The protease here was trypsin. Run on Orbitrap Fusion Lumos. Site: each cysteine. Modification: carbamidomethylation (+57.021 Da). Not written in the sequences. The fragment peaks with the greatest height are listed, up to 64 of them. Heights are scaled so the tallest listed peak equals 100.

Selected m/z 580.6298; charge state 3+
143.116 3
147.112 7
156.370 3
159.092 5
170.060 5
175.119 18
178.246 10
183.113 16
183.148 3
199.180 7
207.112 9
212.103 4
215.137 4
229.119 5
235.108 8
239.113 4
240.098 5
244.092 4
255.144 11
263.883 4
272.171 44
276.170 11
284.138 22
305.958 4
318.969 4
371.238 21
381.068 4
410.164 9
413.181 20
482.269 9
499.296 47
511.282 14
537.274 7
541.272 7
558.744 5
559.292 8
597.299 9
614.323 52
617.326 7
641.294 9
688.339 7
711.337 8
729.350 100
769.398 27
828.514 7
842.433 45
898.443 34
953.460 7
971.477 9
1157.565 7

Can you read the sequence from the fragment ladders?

The precursor is at m/z 580.6298, its charge is 3+, and its neutral mass is 1738.868 Da.

y ladder, starting at 19.018 for water plus a proton, read from the C-terminus:
y1 175.119: +156.101 = R
y2 272.171: +97.052 = P
y3 371.238: +99.067 = V
y4 499.296: +128.058 = Q
y5 614.323: +115.027 = D
y6 729.350: +115.027 = D
y7 842.433: +113.083 = L/I
y8 971.477: +129.044 = E
y9 1157.565: +186.088 = W
Last y -> MH+ (whole peptide): 582.31 = unidentified residues

Take a proton (1.007) as the start and read the b series from the N-terminus:
b? 769.398: +768.391 = unidentified residues
b? 898.443: +129.045 = E

From these steps alone: [gap 582.31]WELDDQVPR. L = Leu or Ile.

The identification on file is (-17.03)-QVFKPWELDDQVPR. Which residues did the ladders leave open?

582.31 = (-17.03)-QVFKP (calculated 582.317)
Whole peptide: calculated 1738.868 Da, measured 1738.868.

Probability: 99%
Fragment matches: y6 = 729.35, y5 = 614.32, y4 = 499.30, y7 = 842.43, y2 = 272.17, b7 = 898.44, b6 = 769.40, int. PW = 284.14, y3 = 371.24, int. PWE = 413.18, y1 = 175.12, a2 = 183.11, int. FK = 276.17, y2-NH3 = 255.14, y4-NH3 = 482.27, int. PWELD = 641.29, y5-NH3 = 597.30, y8 = 971.48, y6-H2O = 711.34, int. KPWE = 541.27, y8-H2O = 953.46, y9 = 1157.57, Imm-W = 159.09, int. LD = 229.12, int. DQ = 244.09